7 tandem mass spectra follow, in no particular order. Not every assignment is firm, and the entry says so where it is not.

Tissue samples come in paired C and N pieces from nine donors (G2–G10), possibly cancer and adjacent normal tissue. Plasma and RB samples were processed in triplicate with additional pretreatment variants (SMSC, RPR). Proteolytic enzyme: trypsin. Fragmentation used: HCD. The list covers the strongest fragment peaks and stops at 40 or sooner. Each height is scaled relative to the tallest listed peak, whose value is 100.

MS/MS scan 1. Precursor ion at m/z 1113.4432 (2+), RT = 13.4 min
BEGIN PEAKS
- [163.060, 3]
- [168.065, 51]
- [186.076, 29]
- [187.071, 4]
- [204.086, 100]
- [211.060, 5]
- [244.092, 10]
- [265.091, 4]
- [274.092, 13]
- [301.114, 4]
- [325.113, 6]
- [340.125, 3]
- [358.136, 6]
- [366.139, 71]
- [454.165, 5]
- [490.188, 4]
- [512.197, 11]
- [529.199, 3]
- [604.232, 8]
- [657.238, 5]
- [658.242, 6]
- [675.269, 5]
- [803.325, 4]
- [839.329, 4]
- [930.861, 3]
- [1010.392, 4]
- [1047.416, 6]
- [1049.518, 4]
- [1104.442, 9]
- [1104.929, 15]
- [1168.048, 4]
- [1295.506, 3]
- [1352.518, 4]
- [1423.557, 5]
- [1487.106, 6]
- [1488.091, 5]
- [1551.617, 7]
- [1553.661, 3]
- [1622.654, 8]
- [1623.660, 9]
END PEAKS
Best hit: TDNAGDQHGGGGGGGGGAGAAGGGGGGEN [0.90]
Peak assignments:
490.188,y6
604.232,y8
675.269,y9
803.325,y11
839.329,b8
1010.392,b11
1295.506,b16
1352.518,b17
1423.557,b18
1551.617,b20
1622.654,b21
1047.416,b28++
244.092,y2-H2O
301.114,y3-H2O
358.136,y4-H2O
529.199,y7-H2O
658.242,y9-NH3
1104.442,precursor-H2O++
1104.929,precursor-NH3++
1623.660,b21 isotope

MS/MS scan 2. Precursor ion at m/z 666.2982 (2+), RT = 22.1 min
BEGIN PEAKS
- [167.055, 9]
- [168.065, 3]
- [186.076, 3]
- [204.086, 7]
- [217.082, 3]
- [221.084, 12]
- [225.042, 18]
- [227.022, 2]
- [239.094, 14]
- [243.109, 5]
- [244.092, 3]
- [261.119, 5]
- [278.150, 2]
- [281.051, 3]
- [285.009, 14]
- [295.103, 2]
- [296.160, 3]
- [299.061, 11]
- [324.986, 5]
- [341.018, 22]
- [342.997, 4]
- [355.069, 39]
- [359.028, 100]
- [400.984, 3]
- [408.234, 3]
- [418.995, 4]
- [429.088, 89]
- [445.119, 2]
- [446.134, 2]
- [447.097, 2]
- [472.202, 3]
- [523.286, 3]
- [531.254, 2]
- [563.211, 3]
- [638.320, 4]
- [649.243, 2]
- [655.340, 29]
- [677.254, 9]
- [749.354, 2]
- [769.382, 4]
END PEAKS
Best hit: DTSC[Carbamidomethyl]VNPPTVQN [0.85]
Peak assignments:
261.119,y2
655.340,y6
769.382,y7
217.082,b2
563.211,b5
677.254,b6
243.109,y2-H2O
244.092,y2-NH3
638.320,y6-NH3
446.134,b4-H2O

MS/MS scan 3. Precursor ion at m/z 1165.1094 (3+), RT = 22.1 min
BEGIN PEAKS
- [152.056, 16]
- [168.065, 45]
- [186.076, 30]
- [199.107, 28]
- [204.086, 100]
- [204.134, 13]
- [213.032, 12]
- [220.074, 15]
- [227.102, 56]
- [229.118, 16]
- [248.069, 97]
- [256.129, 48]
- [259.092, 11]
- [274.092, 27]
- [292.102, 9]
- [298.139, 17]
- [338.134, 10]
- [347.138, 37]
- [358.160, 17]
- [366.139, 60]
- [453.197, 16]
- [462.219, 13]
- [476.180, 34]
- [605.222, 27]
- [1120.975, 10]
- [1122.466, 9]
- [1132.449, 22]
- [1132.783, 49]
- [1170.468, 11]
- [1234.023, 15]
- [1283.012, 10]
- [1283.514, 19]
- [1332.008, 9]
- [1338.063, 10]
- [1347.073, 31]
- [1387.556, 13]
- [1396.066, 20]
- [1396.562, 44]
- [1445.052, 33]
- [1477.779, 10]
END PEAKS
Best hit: SC[Carbamidomethyl]VEEPEPEPEAAEGDGDKKGNAEGS[Phospho]S[Phospho]DEEGK [0.70]
Peak assignments:
204.134,y2
462.219,y4
1332.008,y25++
1445.052,y27++
248.069,b2
347.138,b3
476.180,b4
605.222,b5
1283.514,b11
1396.066,y27-H3PO4++
220.074,a2
1132.449,precursor-H3PO4+++
298.139,int. PEA
358.160,int. VEE
453.197,int. EPEP
1132.783,precursor-H3PO4+++ isotope
1396.562,y27-H3PO4++ isotope

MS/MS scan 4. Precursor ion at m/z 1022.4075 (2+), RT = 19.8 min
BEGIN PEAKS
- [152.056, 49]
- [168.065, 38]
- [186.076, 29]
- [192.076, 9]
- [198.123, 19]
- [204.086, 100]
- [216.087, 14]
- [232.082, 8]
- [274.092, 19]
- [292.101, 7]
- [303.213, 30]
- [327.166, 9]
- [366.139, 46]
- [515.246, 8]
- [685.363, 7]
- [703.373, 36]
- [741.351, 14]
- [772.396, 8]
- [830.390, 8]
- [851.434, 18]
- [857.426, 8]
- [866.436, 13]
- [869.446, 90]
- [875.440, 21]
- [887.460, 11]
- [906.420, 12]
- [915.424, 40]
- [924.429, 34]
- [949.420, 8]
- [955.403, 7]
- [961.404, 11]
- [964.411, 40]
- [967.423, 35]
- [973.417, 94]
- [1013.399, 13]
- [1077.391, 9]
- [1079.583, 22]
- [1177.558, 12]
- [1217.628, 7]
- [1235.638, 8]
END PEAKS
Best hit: TS[Phospho]SKES[Phospho]SPIPS[Phospho]PTSDRK [0.15]; TSS[Phospho]KES[Phospho]SPIPS[Phospho]PTSDRK [0.15]; TSSKES[Phospho]S[Phospho]PIPS[Phospho]PTSDRK [0.15]; T[Phospho]SSKESS[Phospho]PIPS[Phospho]PTSDRK [0.10]
Positional isomers that this scan does not fully resolve.
Peak assignments for the leading candidate:
303.213,y2
703.373,y6
967.423,y8
1177.558,y10
1077.391,b9
685.363,y6-H2O
772.396,y7-H3PO4
869.446,y8-H3PO4
949.420,y8-H2O
1079.583,y10-H3PO4
515.246,b5-H3PO4
973.417,precursor-H3PO4++
1013.399,precursor-H2O++

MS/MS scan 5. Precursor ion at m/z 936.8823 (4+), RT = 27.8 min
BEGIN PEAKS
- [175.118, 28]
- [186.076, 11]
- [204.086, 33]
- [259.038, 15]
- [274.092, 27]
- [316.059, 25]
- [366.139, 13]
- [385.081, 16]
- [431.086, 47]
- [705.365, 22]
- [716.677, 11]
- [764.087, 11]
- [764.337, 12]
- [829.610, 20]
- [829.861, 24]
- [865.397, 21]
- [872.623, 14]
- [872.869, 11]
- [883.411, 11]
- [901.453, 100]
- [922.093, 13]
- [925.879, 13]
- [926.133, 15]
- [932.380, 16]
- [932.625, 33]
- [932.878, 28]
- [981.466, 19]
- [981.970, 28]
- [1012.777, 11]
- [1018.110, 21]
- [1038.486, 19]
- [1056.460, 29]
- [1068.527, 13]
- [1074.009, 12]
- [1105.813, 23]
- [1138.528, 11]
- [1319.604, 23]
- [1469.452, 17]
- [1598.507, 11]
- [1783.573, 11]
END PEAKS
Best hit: C[Pyro-carbamidomethyl]DGDFDC[Carbamidomethyl]EDRTDEANC[Carbamidomethyl]PTKRPEEVC[Carbamidomethyl]GPTQFR [0.75]
Peak assignments:
175.118,y1
705.365,y6
865.397,y7
1319.604,y11
901.453,y15++
981.466,y16++
1038.486,y17++
1074.009,y18++
1138.528,y19++
883.411,y22+++
1018.110,y25+++
1056.460,y26+++
259.038,b2
316.059,b3
431.086,b4
1469.452,b12
1598.507,b13
1783.573,b15
932.380,precursor-H2O++++
932.625,precursor-NH3++++
932.878,precursor-NH3++++ isotope
981.970,y16++ isotope

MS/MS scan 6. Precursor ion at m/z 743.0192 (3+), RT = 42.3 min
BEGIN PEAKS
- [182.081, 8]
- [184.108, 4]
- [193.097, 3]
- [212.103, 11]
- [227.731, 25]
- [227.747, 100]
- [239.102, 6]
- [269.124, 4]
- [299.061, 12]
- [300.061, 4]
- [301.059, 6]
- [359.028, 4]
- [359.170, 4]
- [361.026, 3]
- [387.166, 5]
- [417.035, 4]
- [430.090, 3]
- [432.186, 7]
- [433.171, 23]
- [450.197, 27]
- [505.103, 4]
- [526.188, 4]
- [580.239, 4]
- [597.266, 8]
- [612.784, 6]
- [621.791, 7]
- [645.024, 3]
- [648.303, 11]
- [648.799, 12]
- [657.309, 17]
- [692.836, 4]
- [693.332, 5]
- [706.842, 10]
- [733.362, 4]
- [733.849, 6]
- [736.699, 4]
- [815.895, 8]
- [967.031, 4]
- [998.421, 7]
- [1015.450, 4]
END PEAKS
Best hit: QTFIGHESDINAVAFFPNGY [0.90]
Peak assignments:
182.081,y1
239.102,y2
450.197,y4
597.266,y5
1015.450,b9
621.791,b11++
657.309,b12++
706.842,b13++
815.895,b15++
432.186,y4-H2O
433.171,y4-NH3
580.239,y5-NH3
212.103,b2-H2O
359.170,b3-H2O
998.421,b9-NH3
612.784,b11-H2O++
648.303,b12-H2O++
648.799,b12-NH3++
733.362,b14-H2O++
733.849,b14-NH3++
269.124,int. PNG

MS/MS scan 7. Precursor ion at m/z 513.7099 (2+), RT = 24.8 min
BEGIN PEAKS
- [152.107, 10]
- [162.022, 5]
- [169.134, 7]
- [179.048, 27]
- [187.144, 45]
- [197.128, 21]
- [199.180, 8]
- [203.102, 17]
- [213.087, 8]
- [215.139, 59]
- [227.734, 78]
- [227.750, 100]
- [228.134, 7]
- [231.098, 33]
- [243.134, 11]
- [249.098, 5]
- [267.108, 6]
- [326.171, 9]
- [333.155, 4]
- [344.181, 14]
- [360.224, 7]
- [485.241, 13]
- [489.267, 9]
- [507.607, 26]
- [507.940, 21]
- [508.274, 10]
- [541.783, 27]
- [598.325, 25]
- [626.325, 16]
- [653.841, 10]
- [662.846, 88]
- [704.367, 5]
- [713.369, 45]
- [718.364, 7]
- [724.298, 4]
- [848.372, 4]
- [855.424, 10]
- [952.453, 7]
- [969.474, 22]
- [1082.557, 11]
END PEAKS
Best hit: QGFQC[Carbamidomethyl]QVC[Carbamidomethyl] [0.30]
Peak assignments:
179.048,y1
333.155,b3
848.372,b7